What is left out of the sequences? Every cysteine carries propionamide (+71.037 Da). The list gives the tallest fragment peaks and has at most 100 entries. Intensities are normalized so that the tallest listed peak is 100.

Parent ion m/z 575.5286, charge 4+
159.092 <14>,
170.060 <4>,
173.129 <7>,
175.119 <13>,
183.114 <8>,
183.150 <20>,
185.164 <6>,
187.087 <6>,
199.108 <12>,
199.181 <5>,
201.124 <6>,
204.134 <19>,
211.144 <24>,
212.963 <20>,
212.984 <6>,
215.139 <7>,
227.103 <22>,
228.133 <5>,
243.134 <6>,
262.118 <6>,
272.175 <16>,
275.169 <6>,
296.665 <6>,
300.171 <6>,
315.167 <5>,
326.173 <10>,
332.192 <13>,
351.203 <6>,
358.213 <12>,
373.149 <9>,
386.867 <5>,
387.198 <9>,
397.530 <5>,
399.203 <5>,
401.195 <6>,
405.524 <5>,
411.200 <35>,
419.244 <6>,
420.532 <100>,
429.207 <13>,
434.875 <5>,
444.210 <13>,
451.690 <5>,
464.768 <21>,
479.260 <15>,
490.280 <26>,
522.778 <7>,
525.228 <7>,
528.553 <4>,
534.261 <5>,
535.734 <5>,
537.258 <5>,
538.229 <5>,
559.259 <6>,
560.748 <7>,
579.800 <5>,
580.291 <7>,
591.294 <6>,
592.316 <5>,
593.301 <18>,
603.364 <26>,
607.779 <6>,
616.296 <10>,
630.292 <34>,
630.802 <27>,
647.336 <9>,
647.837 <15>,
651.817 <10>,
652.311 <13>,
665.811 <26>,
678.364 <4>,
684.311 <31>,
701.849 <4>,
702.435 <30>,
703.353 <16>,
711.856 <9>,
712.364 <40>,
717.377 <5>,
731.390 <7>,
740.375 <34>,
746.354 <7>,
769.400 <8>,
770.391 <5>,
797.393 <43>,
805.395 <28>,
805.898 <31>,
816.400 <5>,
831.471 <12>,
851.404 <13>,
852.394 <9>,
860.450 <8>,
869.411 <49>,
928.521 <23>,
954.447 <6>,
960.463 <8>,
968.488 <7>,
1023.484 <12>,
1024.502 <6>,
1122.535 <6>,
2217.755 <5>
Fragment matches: none
Sequence: unidentified

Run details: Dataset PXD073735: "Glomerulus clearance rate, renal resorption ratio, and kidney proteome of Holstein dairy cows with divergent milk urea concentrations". The sample material stems from Bos taurus. The sample: strain: German Holstein; material: kidney cortex and medulla; medium: total mixed ration, 15% crude protein. The peptides result from digestion with trypsin. Acquired on Q Exactive HF.